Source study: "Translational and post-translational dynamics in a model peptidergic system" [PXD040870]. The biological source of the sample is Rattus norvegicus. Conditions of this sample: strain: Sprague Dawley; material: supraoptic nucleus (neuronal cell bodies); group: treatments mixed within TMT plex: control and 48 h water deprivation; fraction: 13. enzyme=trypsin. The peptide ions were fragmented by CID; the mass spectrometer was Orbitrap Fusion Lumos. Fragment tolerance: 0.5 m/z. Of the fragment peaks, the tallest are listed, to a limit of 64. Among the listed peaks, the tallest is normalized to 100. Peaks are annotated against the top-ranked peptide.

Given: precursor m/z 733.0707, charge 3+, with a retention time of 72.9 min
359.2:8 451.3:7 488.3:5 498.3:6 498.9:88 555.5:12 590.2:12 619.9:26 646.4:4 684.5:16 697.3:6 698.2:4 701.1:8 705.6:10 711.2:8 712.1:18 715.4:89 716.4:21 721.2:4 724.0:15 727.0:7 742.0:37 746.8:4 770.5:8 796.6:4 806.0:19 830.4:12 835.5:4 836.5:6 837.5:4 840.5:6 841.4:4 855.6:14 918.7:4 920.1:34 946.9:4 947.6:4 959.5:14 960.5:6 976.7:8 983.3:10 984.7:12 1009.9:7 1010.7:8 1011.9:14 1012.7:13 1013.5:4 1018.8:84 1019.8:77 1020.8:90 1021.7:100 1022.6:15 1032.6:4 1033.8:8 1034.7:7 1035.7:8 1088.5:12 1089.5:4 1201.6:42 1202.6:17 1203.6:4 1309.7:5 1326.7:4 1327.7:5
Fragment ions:
y3: 359.2
y4: 488.3
b4^2: 498.9
b5^2: 555.5
b6^2: 619.9
b7^2: 684.5
y7-H2O: 697.3
y7: 715.4
y7 M+1: 716.4
b8^2: 742.0
b9^2: 770.5
b10^2: 806.0
y8: 830.4
b11^2: 855.6
y14^2: 918.7
b12^2: 920.1
y9: 959.5
y9 M+1: 960.5
b13^2: 976.7
b14^2: 1011.9
y10: 1088.5
y10 M+1: 1089.5
y11: 1201.6
y11 M+1: 1202.6
Putative peptide: (+304.21)-GK(+304.21)SDIEEN(+0.98)GAVEIAR (very high, 99%)
Modified residues: a TMTpro tag on the N-terminus, a TMTpro tag on K2 and deamidation on N8; Elemental formula: C81[13C]14H159N21[15N]4O33; Precursor mass error: +0.9 ppm; Cleavages seen: 12 of 14; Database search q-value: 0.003; Protein: cAMP-dependent protein kinase type II-beta regulatory subunit (Prkar2b, P12369); Position in protein: 327-341; Species: Rattus norvegicus; Residues the ladder does not order: K2-D4